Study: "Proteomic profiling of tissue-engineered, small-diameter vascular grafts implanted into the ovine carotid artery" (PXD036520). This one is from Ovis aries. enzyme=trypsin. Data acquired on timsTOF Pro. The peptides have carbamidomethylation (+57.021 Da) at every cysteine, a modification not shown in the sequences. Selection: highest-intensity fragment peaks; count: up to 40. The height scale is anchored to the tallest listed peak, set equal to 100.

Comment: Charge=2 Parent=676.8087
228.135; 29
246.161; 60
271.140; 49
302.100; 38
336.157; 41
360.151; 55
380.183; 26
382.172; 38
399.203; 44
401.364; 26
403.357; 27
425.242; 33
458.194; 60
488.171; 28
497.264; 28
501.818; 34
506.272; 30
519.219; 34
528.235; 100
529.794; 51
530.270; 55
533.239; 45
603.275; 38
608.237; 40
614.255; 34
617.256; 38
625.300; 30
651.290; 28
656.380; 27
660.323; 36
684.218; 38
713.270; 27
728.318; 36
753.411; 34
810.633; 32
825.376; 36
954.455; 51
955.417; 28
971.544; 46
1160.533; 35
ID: [+43.0058]-NLQEAEEWYK
How sure: 0.30
Observed mass: 1351.603 Da
Peak identities: 271.140 b2, 382.172 b3-NH3, 399.203 b3, 528.235 b4, 533.239 y8-NH3^2, 608.237 internal EEWY, 625.300 y4, 728.318 b6, 825.376 y6